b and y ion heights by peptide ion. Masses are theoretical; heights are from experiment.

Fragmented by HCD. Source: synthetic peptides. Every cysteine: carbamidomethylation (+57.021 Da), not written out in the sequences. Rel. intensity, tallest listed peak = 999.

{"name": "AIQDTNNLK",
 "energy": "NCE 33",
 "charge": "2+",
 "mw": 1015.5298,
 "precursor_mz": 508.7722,
 "ions": [[147.113, 169, "y1+"], [185.128, 366, "b2+"], [260.197, 124, "y2+"], [295.169, 37, "y5++"], [313.187, 53, "b3+"], [352.682, 8, "y6++"], [374.240, 177, "y3+"], [416.712, 64, "y7++"], [428.214, 6, "b4+"], [473.254, 19, "y8++"], [488.283, 211, "y4+"], [589.330, 480, "y5+"], [704.357, 805, "y6+"], [832.416, 999, "y7+"], [870.432, 6, "b8+"], [945.500, 10, "y8+"]]}

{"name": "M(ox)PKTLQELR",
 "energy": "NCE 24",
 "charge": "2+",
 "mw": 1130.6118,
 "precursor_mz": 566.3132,
 "ions": [[175.119, 155, "y1+"], [245.095, 122, "b2+"], [288.203, 432, "y2+"], [373.190, 106, "b3+"], [444.269, 999, "y7++"], [474.238, 61, "b4+"], [492.795, 96, "y8++"], [545.304, 76, "y4+"], [658.388, 123, "y5+"], [759.436, 473, "y6+"], [844.423, 245, "b7+"], [887.531, 217, "y7+"], [984.584, 33, "y8+"]]}

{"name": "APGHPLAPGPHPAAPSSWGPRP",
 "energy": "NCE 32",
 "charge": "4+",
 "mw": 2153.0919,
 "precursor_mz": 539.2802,
 "ions": [[116.071, 299, "y1+"], [169.097, 52, "b2+"], [185.116, 30, "y3++"], [213.627, 33, "y4++"], [226.119, 29, "b3+"], [272.172, 60, "y2+"], [287.161, 42, "b6++"], [306.666, 75, "y5++"], [363.178, 277, "b4+"], [369.224, 298, "y3+"], [426.246, 999, "y4+"], [442.225, 46, "y8++"], [460.230, 39, "b5+"], [516.772, 144, "b11++"], [565.299, 43, "b12++"], [573.314, 67, "b6+"], [600.817, 237, "b13++"], [612.325, 409, "y5+"], [628.316, 62, "b20+++"], [636.336, 730, "b14++"], [644.352, 125, "b7+"], [699.357, 189, "y6+"], [728.378, 107, "b16++"], [755.881, 74, "y15++"], [771.894, 91, "b17++"], [786.389, 100, "y7+"], [791.400, 34, "y16++"], [798.426, 38, "b9+"], [896.468, 69, "y18++"], [1032.537, 98, "b11+"]]}

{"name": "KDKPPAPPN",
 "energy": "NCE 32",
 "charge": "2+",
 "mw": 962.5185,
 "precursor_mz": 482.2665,
 "ions": [[133.061, 22, "y1+"], [230.114, 553, "y2+"], [244.129, 65, "b2+"], [283.668, 22, "b5++"], [319.187, 44, "b6++"], [327.166, 999, "y3+"], [367.713, 170, "b7++"], [372.224, 87, "b3+"], [398.203, 16, "y4+"], [416.240, 64, "b8++"], [469.277, 68, "b4+"], [495.256, 18, "y5+"], [566.330, 32, "b5+"], [592.309, 269, "y6+"], [637.367, 409, "b6+"], [720.404, 109, "y7+"], [734.420, 125, "b7+"], [835.431, 243, "y8+"]]}

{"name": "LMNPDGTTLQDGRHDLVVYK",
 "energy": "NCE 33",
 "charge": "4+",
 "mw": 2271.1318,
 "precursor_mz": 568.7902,
 "ions": [[147.113, 526, "y1+"], [245.132, 631, "b2+"], [310.176, 999, "y2+"], [359.175, 195, "b3+"], [409.245, 335, "y3+"], [508.313, 48, "y4+"], [515.279, 51, "y13+++"], [543.806, 598, "y9++"], [601.320, 364, "y10++"], [621.397, 137, "y5+"], [638.662, 763, "y17+++"], [665.349, 908, "y11++"], [721.891, 403, "y12++"], [772.415, 587, "y13++"], [822.939, 119, "y14++"], [851.450, 842, "y15++"], [908.963, 699, "y16++"], [957.489, 361, "y17++"]]}

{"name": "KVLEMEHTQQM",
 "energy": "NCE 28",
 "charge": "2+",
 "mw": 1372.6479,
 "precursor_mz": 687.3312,
 "ions": [[150.058, 92, "y1+"], [228.171, 267, "b2+"], [278.117, 377, "y2+"], [341.255, 158, "b3+"], [406.175, 80, "y3+"], [434.223, 52, "b7++"], [470.297, 100, "b4+"], [484.747, 103, "b8++"], [507.223, 79, "y4+"], [548.776, 410, "b9++"], [601.338, 84, "b5+"], [612.806, 999, "b10++"], [644.282, 266, "y5+"], [730.380, 123, "b6+"], [773.325, 130, "y6+"], [867.439, 273, "b7+"], [904.365, 212, "y7+"], [968.487, 231, "b8+"], [1033.408, 231, "y8+"], [1096.546, 395, "b9+"], [1146.492, 598, "y9+"], [1224.604, 13, "b10+"], [1245.560, 181, "y10+"]]}

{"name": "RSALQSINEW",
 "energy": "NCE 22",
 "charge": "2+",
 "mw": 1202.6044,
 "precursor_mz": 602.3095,
 "ions": [[205.097, 664, "y1+"], [244.140, 22, "b2+"], [278.664, 6, "b5++"], [315.178, 54, "b3+"], [322.180, 21, "b6++"], [334.140, 205, "y2+"], [378.722, 43, "b7++"], [428.262, 205, "b4+"], [435.743, 101, "b8++"], [448.183, 340, "y3+"], [500.265, 608, "b9++"], [556.320, 609, "b5+"], [561.267, 37, "y4+"], [643.352, 236, "b6+"], [648.299, 128, "y5+"], [756.436, 968, "b7+"], [776.357, 53, "y6+"], [870.479, 682, "b8+"], [889.441, 16, "y7+"], [960.479, 6, "y8+"], [999.522, 999, "b9+"]]}

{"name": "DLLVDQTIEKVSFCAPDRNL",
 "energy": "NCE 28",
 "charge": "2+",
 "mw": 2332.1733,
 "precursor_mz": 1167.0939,
 "ions": [[229.118, 293, "b2+"], [342.202, 566, "b3+"], [402.246, 463, "y3+"], [441.271, 235, "b4+"], [614.326, 554, "y5+"], [685.363, 341, "y6+"], [774.896, 124, "y13++"], [785.404, 137, "b7+"], [845.393, 343, "y7+"], [889.449, 739, "y15++"], [946.962, 400, "y16++"], [992.462, 227, "y8+"], [996.496, 487, "y17++"], [1027.531, 184, "b9+"], [1044.525, 308, "b18++"], [1053.038, 269, "y18++"], [1079.494, 999, "y9+"], [1101.547, 546, "b19++"], [1109.580, 809, "y19++"], [1178.562, 566, "y10+"], [1254.694, 378, "b11+"], [1306.657, 230, "y11+"], [1435.700, 200, "y12+"]]}

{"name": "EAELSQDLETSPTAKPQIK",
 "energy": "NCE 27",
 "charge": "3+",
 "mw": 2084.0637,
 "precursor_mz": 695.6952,
 "ions": [[147.113, 32, "y1+"], [201.087, 171, "b2+"], [260.197, 21, "y2+"], [330.130, 253, "b3+"], [342.724, 2, "y6++"], [388.255, 3, "y3+"], [393.248, 4, "y7++"], [441.774, 122, "y8++"], [443.214, 39, "b4+"], [485.308, 198, "y4+"], [530.246, 18, "b5+"], [535.814, 108, "y10++"], [600.335, 150, "y11++"], [613.403, 35, "y5+"], [656.877, 161, "y12++"], [658.304, 7, "b6+"], [714.391, 366, "y13++"], [773.331, 10, "b7+"], [778.420, 308, "y14++"], [785.488, 16, "y7+"], [821.936, 999, "y15++"], [878.478, 287, "y16++"], [882.541, 175, "y8+"], [886.415, 5, "b8+"], [942.999, 139, "y17++"], [969.573, 56, "y9+"], [978.518, 17, "y18++"], [1070.620, 63, "y10+"], [1199.663, 35, "y11+"], [1312.747, 9, "y12+"], [1427.774, 11, "y13+"]]}

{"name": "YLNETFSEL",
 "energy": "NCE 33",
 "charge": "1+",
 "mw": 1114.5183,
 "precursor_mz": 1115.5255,
 "ions": [[261.145, 89, "y2+"], [277.155, 999, "b2+"], [348.177, 178, "y3+"], [391.198, 985, "b3+"], [495.245, 88, "y4+"], [520.240, 447, "b4+"], [621.288, 258, "b5+"], [768.356, 106, "b6+"], [855.388, 86, "b7+"]]}